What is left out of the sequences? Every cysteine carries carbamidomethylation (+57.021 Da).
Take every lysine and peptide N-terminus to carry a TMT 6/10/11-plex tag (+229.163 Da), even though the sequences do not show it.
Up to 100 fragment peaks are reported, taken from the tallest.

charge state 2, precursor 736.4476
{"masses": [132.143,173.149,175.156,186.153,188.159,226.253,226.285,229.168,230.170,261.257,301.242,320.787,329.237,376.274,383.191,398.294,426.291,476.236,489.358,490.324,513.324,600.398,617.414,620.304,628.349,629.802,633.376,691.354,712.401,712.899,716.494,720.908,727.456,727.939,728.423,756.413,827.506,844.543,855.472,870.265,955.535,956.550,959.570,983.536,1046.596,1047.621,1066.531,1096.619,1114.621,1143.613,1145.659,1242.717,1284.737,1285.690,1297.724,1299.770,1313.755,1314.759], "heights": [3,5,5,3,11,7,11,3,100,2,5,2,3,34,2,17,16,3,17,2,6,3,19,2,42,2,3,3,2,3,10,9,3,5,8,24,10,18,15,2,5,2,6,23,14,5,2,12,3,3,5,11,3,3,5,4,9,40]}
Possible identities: {"PVSDQVQIK": "high"}
Calculated monoisotopic mass: 1470.8812 Da
Precursor error: -0.4 ppm
Bond coverage: 8 of 8
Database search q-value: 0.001
Source protein: PAT complex subunit CCDC47 (CCDC47, Q96A33)
Protein positions: 240-248
Taxon: Homo sapiens
Observed mass: 1470.881 Da
Peak labels: 230.17 cleaved tag | 628.35 b4+ | 376.27 y1+ | 756.41 b5+ | 983.54 b7+ | 617.41 y3+ | 844.54 y5+ | 398.29 a2+ | 489.36 y2+ | 426.29 b2+ | 855.47 b6+ | 1046.60 y7+ | 1096.62 b8+ | 716.49 y4+ | 827.51 y5-NH3+ | 959.57 y6+ | 513.32 b3+ | 727.94 parent-NH3++ | 955.54 a7+ | 1145.66 y8+ | 600.40 y3-NH3+

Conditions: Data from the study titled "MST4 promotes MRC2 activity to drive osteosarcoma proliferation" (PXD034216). The origin of the sample is Homo sapiens. Sample details: strain: SaOS-2; material: osteosarcoma cells; tmt mix: MST4 overexpression and empty vector control, three replicates each. The peptides come from proteins digested with trypsin. Mass spectrometer Orbitrap Fusion, fragmentation HCD.